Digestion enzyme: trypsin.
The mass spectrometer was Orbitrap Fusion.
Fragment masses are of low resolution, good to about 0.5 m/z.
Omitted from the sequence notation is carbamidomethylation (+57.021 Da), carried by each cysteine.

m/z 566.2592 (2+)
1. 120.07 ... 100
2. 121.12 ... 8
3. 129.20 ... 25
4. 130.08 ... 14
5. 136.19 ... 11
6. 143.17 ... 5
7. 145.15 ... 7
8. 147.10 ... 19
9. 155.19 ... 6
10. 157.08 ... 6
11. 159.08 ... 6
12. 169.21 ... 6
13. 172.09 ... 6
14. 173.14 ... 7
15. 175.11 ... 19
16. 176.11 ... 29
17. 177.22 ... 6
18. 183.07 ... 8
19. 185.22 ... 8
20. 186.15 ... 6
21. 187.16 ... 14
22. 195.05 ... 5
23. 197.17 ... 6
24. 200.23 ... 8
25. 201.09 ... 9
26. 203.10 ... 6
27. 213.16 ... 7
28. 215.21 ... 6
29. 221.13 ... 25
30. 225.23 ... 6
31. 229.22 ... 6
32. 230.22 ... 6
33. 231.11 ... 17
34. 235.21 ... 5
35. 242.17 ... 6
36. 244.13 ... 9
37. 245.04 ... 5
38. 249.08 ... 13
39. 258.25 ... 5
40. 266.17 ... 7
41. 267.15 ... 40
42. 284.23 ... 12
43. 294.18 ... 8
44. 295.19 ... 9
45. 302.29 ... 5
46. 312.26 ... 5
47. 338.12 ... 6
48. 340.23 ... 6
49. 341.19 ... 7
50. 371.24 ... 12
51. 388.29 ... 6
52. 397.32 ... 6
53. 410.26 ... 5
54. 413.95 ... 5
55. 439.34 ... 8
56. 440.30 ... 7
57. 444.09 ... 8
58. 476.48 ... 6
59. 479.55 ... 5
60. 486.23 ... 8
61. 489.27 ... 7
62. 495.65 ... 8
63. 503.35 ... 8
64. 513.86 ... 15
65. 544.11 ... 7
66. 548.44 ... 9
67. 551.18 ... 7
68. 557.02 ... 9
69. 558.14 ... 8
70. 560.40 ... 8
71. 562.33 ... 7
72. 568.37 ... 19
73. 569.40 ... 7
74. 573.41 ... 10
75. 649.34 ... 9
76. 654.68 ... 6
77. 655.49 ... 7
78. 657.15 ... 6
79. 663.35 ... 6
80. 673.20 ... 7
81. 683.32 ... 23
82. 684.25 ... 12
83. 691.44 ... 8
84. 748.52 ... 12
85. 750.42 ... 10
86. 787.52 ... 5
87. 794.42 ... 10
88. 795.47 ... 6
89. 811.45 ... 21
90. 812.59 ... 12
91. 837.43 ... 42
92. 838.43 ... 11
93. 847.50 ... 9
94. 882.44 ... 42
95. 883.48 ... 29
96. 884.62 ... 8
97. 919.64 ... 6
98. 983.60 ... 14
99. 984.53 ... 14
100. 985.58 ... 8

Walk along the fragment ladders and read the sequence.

The neutral mass is 1130.504 Da for the 2+ precursor at m/z 566.2592.

y ladder, read from the C-terminal end, beginning with water plus a proton (19.018):
y1 147.10: +128.08 = K/Q
y2 284.23: +137.13 = H
y3 371.24: +87.01 = S
y4 486.23: +114.99 = D
y5 649.34: +163.11 = Y
y6 750.42: +101.08 = T
y7 837.43: +87.01 = S
y8 984.53: +147.10 = F
Subtracting the last y ion from MH+: 146.98 = F

This spectrum was matched to FFSTYDSHK, which has a computed mass of 1130.503 Da. Caveat: nothing in these steps tells K from Q.

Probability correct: 99%
Assigned peaks: {"837.43": "y7", "267.15": "a2", "129.20": "y1-H2O", "147.10": "y1", "984.53": "y8", "371.24": "y3", "284.23": "y2", "838.43": "y7 isotope", "136.19": "Y immonium", "750.42": "y6", "295.19": "b2", "649.34": "y5", "486.23": "y4", "266.17": "y2-H2O"}